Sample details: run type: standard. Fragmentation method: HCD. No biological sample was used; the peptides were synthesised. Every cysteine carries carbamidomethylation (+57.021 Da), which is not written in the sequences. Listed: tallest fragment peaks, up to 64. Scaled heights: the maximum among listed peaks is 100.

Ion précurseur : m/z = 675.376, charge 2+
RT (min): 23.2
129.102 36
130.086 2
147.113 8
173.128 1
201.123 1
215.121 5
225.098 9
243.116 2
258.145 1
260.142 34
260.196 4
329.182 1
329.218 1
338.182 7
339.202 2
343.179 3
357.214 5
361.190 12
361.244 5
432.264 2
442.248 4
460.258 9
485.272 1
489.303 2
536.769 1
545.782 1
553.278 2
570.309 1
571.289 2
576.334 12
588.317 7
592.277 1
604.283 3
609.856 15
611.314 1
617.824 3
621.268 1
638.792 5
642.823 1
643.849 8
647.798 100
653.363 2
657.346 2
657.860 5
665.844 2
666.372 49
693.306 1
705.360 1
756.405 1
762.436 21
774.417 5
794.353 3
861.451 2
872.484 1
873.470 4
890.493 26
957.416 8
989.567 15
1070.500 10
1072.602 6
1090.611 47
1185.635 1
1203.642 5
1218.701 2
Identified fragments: [(147.113, "y1 +K"), (260.196, "y2 +L"), (361.244, "y3 +T"), (489.303, "y4 +Q"), (576.334, "y5 +S"), (762.436, "y7 +SV"), (890.493, "y8 +Q"), (989.567, "y9 +V"), (1090.611, "y10 +T"), (1218.701, "y11 +K"), (609.856, "y11++"), (260.142, "b2 +MK"), (361.190, "b3 +T"), (460.258, "b4 +V"), (588.317, "b5 +Q"), (338.182, "b6++ +S"), (774.417, "b7 +V"), (861.451, "b8 +S"), (545.782, "b10++ +QT"), (1203.642, "b11 +L"), (129.102, "y1-H2O"), (130.086, "y1-NH3"), (872.484, "y8-H2O"), (873.470, "y8-NH3"), (1072.602, "y10-H2O"), (243.116, "b2-NH3"), (343.179, "b3-H2O"), (442.248, "b4-H2O"), (570.309, "b5-H2O"), (571.289, "b5-NH3"), (756.405, "b7-H2O"), (1185.635, "b11-H2O"), (432.264, "a4"), (666.372, "parent-H2O++"), (173.128, "internal TV-CO"), (201.123, "internal TV"), (329.182, "internal TVQ"), (329.218, "internal KTV")]
Matches:
1) MKTVQSVSQTLK	0.99
Chemical formula: C57H104N16O19S | Calculated mass: 1348.7384 Da | Share of listed intensity explained: 66% | Measured neutral mass: 1348.737 Da